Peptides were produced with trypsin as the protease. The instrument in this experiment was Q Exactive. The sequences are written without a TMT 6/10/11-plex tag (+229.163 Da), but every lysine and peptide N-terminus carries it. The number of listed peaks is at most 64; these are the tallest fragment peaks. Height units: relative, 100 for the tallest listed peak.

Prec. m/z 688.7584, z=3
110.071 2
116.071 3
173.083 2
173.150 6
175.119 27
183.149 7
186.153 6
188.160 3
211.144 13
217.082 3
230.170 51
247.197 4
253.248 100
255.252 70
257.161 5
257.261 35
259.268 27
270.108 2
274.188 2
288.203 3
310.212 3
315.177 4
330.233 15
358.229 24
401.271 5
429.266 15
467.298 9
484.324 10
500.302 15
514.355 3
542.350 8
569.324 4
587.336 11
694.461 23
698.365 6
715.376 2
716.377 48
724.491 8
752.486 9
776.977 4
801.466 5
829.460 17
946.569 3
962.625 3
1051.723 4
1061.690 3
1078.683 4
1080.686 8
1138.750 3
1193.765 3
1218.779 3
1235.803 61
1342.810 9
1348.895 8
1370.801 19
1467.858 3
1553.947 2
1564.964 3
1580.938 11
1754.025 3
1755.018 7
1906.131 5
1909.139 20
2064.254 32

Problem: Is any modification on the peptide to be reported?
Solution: No modification to report.

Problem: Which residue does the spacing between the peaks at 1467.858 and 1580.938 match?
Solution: Gap of 113.080 observed, consistent with residue mass 113.084 for leucine or isoleucine (L/I).

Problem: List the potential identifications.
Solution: QAASEIPSKPLPLVR
Confidence: 0.99

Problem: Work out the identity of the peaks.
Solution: 175.119 = y1, 183.149 = internal-IP-CO, 211.144 = internal-IP, 217.082 = internal-SE, 230.170 = whole tag, 257.161 = y2-NH3, 274.188 = y2, 310.212 = internal-PLV, 330.233 = a1, 358.229 = b1, 401.271 = a2, 429.266 = b2, 467.298 = y4-NH3, 484.324 = y4, 500.302 = b3, 542.350 = internal-PSK, 569.324 = b4-H2O, 587.336 = b4, 694.461 = y6, 698.365 = b5-H2O, 716.377 = b5, 752.486 = internal-PSKPL, 801.466 = a6, 829.460 = b6, 1051.723 = y7, 1138.750 = y8, 1218.779 = y9-NH3, 1235.803 = y9, 1342.810 = a9, 1348.895 = y10, 1370.801 = b9, 1467.858 = b10, 1564.964 = y12, 1580.938 = b11, 2064.254 = parent

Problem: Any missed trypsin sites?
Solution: Missed cleavages: none.

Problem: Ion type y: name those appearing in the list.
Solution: y1, y2, y4, y6, y7, y8, y9, y10 and y12.